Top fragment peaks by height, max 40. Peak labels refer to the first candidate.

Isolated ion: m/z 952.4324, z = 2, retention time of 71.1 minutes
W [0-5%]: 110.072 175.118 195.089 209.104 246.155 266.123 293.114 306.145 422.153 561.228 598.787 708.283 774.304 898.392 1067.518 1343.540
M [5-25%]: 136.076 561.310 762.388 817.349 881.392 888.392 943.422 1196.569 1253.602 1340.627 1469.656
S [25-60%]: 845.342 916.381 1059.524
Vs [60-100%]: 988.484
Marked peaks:
- 175.118: y1 +R
- 246.155: y2 +A
- 561.310: y5 +PFA
- 762.388: y7 +SN
- 988.484: y9 +PE
- 1059.524: y10 +A
- 1196.569: y11 +H
- 598.787: y11 2+
- 1253.602: y12 +G
- 1340.627: y13 +S
- 1469.656: y14 +E
- 881.392: y16 2+ +YE
- 306.145: b3 +AAY
- 708.283: b7
- 845.342: b8 +H
- 916.381: b9 +A
- 1343.540: b13
- 817.349: a8
- 943.422: precursor-H2O 2+
- 195.089: int. GH
- 209.104: int. HA
- 266.123: int. GHA
- 293.114: int. YE
- 422.153: int. YEE
- 110.072: imm H
- 136.076: imm Y
Candidates:
1. AAYEESGHAPESNPFAAR (0.99)
Theoretical neutral mass: 1902.8497 Da
Matched intensity: 94%
Backbone bonds with an ion: 12 of 17
Measured neutral mass: 1902.850 Da

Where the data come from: Cleavage enzyme: trypsin. Instrument = Q Exactive.